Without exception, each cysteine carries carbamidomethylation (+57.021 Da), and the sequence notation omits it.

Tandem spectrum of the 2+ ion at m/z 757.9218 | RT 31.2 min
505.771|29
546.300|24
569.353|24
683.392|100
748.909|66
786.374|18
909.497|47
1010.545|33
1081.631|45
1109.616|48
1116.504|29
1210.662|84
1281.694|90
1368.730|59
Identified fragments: 683.392 is b5, 1281.694 is b11, 1210.662 is b10, 748.909 is prec-H2O^2, 1368.730 is b12, 1109.616 is b9, 909.497 is b7, 1010.545 is b8, 505.771 is b8^2, 546.300 is b9-H2O^2, 569.353 is b4
Top candidate: RLWINPETVTASK
Probability correct: 0.99
Theoretical neutral mass: 1513.8253 Da | Matched intensity: 87% | Backbone bonds with an ion: 8 of 12 | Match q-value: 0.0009 | Observed mass: 1513.829 Da | Residues the ladder does not order: R1-I4, P6-E7

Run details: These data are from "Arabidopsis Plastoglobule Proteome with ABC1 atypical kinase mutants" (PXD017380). Material from Arabidopsis thaliana was analysed. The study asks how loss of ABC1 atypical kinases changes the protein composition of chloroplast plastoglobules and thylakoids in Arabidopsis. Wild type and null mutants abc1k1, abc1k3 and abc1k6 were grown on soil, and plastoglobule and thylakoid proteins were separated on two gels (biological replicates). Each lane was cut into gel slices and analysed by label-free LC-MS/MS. Sample details: strain: Col-0; time: 2.5 weeks growth; medium: soil, 16 hour photoperiod. Digestion was done with trypsin. Acquisition instrument: Q Exactive.